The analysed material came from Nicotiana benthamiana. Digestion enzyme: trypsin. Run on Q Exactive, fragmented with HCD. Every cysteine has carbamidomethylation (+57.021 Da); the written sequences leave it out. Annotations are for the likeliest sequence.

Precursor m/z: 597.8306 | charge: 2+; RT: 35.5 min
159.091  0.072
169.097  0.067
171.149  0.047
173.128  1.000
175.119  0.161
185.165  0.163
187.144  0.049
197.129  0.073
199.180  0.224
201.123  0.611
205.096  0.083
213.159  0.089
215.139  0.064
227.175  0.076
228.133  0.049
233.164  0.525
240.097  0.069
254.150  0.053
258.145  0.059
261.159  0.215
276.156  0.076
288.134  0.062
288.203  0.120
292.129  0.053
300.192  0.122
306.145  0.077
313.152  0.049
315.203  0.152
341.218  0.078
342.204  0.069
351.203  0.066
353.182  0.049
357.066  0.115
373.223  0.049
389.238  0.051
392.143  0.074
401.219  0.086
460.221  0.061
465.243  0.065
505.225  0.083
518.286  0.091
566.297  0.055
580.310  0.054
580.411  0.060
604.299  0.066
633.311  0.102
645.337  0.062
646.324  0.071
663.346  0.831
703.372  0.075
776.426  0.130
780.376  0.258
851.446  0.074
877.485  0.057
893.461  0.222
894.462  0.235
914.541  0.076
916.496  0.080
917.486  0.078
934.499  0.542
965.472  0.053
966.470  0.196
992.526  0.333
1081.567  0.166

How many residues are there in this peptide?
The peptide is 11 residues long.

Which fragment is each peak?
351.203,y3 +FGK
465.243,y4 +N
566.297,y5 +T
663.346,y6 +P
776.426,y7 +L
877.485,y8 +T
934.499,y9 +G
1081.567,y10 +F
261.159,b2 +IF
645.337,y6-H2O
646.324,y6-NH3
916.496,y9-H2O
401.219,b4-H2O
233.164,a2
288.134,int. FGT-H2O
306.145,int. FGT
313.152,int. PTN
460.221,int. PTNF

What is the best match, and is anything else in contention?
1. IFGTLPTNFGK (0.99)

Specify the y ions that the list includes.
y3, y4, y5, y6, y7, y8, y9 and y10.

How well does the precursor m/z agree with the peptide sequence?
The error is +1.8 ppm, given a calculated m/z of 597.8295.